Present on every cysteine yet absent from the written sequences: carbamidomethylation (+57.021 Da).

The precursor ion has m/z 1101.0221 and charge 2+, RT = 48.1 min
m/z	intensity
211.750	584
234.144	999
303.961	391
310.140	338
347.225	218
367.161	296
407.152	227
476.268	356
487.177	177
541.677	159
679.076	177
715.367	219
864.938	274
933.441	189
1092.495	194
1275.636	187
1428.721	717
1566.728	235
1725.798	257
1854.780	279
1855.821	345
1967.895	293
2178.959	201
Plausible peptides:
1. DYQGPPDPQRVEVEDEISK, probability 0.90
Calculated mass: 2200.0284 Da
Cleavages seen: 5 of 18
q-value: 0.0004
Source protein: Myomesin-3 (Myom3, A2ABU4)
Observed mass: 2200.030 Da
Order not shown by the fragments: D1-Q3, G4-D7, P8-D15, S18-K19
Fragment matches: [(234.144, "y2+"), (310.140, "internal PPD"), (347.225, "y3+"), (367.161, "internal GPPD"), (407.152, "b3+"), (476.268, "y4+"), (1092.495, "precursor-NH3++"), (1428.721, "y12+"), (1725.798, "b15+"), (1854.780, "b16+"), (1967.895, "b17+")]

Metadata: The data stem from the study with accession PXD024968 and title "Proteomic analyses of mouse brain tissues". The sample under study is from Mus musculus. Protease used: trypsin. Acquired on Q Exactive HF with HCD.